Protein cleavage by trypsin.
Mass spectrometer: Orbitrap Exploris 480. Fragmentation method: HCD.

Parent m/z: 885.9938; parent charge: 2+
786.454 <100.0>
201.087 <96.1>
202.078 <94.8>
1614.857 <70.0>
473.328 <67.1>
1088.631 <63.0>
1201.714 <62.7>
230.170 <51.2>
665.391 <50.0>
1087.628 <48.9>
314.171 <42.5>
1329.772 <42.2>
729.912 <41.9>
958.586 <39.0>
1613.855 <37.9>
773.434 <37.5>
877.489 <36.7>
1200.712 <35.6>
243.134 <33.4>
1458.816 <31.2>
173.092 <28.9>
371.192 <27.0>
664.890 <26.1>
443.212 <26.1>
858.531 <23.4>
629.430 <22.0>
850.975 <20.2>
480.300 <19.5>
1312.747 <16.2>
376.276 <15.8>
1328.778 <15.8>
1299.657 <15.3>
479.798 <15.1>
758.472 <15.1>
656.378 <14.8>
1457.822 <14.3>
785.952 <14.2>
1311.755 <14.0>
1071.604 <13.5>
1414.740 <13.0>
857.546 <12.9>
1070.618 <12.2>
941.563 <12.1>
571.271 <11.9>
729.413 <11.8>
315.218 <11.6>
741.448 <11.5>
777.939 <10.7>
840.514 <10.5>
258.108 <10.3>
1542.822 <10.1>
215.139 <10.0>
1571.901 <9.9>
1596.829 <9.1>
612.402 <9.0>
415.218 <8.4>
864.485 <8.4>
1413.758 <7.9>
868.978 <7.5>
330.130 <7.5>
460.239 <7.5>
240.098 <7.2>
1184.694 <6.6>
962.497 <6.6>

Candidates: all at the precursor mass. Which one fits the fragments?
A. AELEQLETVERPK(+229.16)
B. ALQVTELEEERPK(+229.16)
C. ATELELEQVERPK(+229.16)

Best fit: A
Count of matched b and y ions: 18 for A, 6 for B and 7 for C.

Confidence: firm
Annotation: b2 at 201.087 | y2 at 473.328 | y7 isotope at 1088.631 | whole tag at 230.170 | y7 at 1087.628 | b3 at 314.171 | y6 at 958.586 | parent-NH3++ at 877.489 | y8 at 1200.712 | EL internal at 243.134 | a2 at 173.092 | LEQ internal at 371.192 | y9++ at 664.890 | b4 at 443.212 | y3 at 629.430 | y9-NH3 isotope at 1312.747 | y1 at 376.276 | y9 at 1328.778 | y6++ at 479.798 | y4 at 758.472 | y9-NH3++ at 656.378 | y10 at 1457.822 | y11++ at 785.952 | y9-NH3 at 1311.755 | y5 at 857.546 | y6-NH3 at 941.563 | b5 at 571.271 | y10++ at 729.413 | y4-NH3 at 741.448 | y5-NH3 at 840.514 | EQ internal at 258.108 | EL-CO internal at 215.139 | y3-NH3 at 612.402 | a4 at 415.218 | EQ-H2O internal at 240.098